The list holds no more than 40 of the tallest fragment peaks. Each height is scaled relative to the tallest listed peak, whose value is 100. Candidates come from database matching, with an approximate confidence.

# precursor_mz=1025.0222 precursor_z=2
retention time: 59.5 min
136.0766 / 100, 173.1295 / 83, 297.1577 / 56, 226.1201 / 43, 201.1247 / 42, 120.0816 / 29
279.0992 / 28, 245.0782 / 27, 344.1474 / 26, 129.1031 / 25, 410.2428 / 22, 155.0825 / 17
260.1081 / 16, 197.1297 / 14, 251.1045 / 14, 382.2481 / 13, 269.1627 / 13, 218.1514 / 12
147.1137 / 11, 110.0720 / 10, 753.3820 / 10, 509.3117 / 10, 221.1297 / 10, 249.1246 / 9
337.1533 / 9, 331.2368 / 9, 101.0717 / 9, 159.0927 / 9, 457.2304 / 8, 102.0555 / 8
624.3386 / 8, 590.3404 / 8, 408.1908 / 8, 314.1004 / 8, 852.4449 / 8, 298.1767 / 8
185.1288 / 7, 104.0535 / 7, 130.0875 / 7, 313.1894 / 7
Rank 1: SLYDEPGAAIVDEVMQLAK
Match confidence: fairly confident, 90%
Alternative assignments: n/a
Chemical formula: C90H145N21O31S
Calculated monoisotopic mass: 2048.0136 Da
Share of listed intensity explained: 64%
Backbone bonds with an ion: 5 of 18
Source protein: Phosphoglycerate kinase (CLF_107996, G7YHG7)
Residues: 254-272
Order not shown by the fragments: S1-L2, Y3-V14, M15-Q16
Labelled peaks:
101.0717: Imm-Q
102.0555: Imm-E
104.0535: Imm-M
129.1031: y1-H2O
130.0875: y1-NH3
136.0766: Imm-Y
147.1137: y1
173.1295: a2
201.1247: b2
218.1514: y2
226.1201: int(PGA)
297.1577: int(PGAA)
313.1894: int(QLA)
331.2368: y3
344.1474: int(VDE)
410.2428: int(PGAAI)
457.2304: int(IVDE)
509.3117: int(PGAAIV)
590.3404: y5

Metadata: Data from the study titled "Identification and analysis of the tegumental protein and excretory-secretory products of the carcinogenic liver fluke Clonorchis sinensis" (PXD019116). Organisms in this study: Rattus norvegicus and Clonorchis sinensis. Proteins in urea lysis buffer were acetone precipitated, reduced, alkylated and trypsin digested, then desalted on Strata X SPE. NanoLC (EASY-nLC 1000, C18) coupled to an LTQ Orbitrap Elite, data-dependent top-20 HCD. Protein digestion was performed with trypsin. Run on LTQ Orbitrap Elite.